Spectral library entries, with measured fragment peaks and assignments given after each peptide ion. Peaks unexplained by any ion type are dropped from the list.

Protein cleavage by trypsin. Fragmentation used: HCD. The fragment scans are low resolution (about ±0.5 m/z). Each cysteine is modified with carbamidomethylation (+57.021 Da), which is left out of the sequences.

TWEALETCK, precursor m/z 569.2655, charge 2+
129.08;0.48 y1-H2O
147.06;0.07 y1
159.07;0.25 imm(W)
260.08;1.00 a2
270.06;0.10 b2-H2O
287.97;0.31 b2
307.14;0.49 y2
408.15;0.29 y3
417.16;0.06 b3
519.20;0.16 y4-H2O or y8 2+
650.27;0.18 y5
721.33;0.27 y6
722.27;0.09 y6 13C
850.31;0.59 y7
851.24;0.07 y7 13C
Estimated confidence: 99%

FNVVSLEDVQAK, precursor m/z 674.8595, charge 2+
129.06;0.12 y1-H2O
147.05;0.05 y1
201.14;0.07 y2-NH3
218.10;0.04 y2
234.09;0.09 a2
245.01;0.24 b2-NH3
262.04;1.00 b2
328.09;0.06 y3-H2O
329.17;0.12 y3-NH3
344.01;0.04 b3-NH3
346.15;0.09 y3
361.02;0.14 b3
427.11;0.04 y4-H2O
445.10;0.15 y4 or y8 2+
560.18;0.10 y5
672.22;0.08 y6-NH3
689.30;0.13 y6
802.38;0.06 y7
872.34;0.04 y8-NH3
889.39;0.40 y8
890.44;0.10 y8 13C
988.46;0.20 y9
989.51;0.05 y9 13C
Estimated confidence: 99%